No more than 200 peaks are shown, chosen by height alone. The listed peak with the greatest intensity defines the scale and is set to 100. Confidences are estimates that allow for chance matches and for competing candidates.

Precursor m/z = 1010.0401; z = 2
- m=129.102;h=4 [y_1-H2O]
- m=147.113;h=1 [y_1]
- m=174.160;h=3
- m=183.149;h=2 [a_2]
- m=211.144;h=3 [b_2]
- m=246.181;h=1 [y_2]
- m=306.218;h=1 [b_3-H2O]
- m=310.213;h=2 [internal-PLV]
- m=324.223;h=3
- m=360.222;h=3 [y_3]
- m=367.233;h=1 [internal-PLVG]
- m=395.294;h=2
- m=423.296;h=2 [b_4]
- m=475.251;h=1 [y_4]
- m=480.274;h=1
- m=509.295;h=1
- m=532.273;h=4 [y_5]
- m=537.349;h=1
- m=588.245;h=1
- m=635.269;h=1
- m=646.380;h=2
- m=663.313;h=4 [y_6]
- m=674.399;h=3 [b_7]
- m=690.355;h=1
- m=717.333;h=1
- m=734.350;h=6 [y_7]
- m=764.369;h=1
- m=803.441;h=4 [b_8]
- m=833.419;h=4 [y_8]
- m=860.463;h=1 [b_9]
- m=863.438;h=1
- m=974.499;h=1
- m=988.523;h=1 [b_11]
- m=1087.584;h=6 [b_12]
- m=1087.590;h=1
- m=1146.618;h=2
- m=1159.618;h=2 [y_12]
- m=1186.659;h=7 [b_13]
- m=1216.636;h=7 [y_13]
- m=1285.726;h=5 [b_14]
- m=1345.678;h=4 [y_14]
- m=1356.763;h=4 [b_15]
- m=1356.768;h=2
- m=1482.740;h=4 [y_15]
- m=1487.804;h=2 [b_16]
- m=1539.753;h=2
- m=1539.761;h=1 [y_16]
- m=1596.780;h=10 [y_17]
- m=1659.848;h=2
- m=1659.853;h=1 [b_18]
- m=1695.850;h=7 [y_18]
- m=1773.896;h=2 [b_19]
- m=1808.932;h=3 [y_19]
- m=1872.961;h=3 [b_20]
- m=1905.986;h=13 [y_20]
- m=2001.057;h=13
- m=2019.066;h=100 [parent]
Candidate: LPLVGGHEGAGVVVAMGDNVK
Est. probability: 99%
Runners-up: none found
Intensity explained: 85%; Cleavages seen: 19 of 20; Measured neutral mass: 2018.066 Da; Residues whose order the peaks leave open: A10-G11

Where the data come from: Proteolysis was carried out with trypsin.